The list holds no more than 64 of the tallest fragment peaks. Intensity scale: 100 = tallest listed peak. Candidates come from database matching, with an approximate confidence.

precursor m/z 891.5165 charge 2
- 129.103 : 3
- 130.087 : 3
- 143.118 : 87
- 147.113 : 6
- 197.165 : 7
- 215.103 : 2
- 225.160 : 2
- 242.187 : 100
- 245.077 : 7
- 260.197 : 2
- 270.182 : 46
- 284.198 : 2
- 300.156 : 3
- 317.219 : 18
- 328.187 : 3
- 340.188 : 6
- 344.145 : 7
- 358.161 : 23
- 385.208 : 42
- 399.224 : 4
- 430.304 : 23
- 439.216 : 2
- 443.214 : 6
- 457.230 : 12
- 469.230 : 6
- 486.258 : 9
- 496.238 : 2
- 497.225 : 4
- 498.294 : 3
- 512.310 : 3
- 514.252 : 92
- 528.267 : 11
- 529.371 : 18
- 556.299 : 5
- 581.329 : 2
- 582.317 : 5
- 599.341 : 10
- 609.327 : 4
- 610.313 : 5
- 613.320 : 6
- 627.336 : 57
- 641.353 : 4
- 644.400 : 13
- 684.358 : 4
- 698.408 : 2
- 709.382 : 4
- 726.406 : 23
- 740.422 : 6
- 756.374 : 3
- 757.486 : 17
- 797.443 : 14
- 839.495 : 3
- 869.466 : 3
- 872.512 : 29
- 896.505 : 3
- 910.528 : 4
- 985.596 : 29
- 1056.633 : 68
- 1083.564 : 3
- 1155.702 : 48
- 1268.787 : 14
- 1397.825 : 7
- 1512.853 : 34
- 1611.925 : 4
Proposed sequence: [Carbamidomethyl]-LVDELVALDIDVLGIK
Confidence: moderate
Competing matches: n/a
Precursor neutral mass: 1781.018 Da
Fragment annotation: y1-H2O at 129.103; y1-NH3 at 130.087; a1 at 143.118; y1 at 147.113; internal-VD at 215.103; a2 at 242.187; internal-DE at 245.077; y2 at 260.197; b2 at 270.182; internal-LVA at 284.198; internal-ALD at 300.156; y3 at 317.219; internal-IDV at 328.187; internal-VDE at 344.145; internal-DEL at 358.161; b3 at 385.208; internal-VALD at 399.224; y4 at 430.304; internal-DIDV at 443.214; internal-VDEL at 457.230; a4 at 486.258; b4-H2O at 496.238; b4 at 514.252; y5 at 529.371; a5 at 599.341; b5-H2O at 609.327; b5 at 627.336; y6 at 644.400; a6 at 698.408; b6 at 726.406; y7 at 757.486; b7 at 797.443; y8 at 872.512; b8 at 910.528; y9 at 985.596; y10 at 1056.633; y11 at 1155.702; y12 at 1268.787; y13 at 1397.825; y14 at 1512.853; y15 at 1611.925

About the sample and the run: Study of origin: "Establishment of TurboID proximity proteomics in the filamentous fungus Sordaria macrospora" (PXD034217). Source organism: Sordaria macrospora. Conditions of this sample: material: mycelium; medium: Sordaria Westergaard's medium with 50 nM biotin and 40 mg/L arginine; time: 4 days growth; treatment: biotin boost 10 µM, 30 min; extract: biotin affinity purification (Strep-Tactin). The proteins underwent trypsin digestion. Instrument | Q Exactive HF. The peak lists were processed by MaxQuant, which moves fragments of known charge to their 1+ m/z.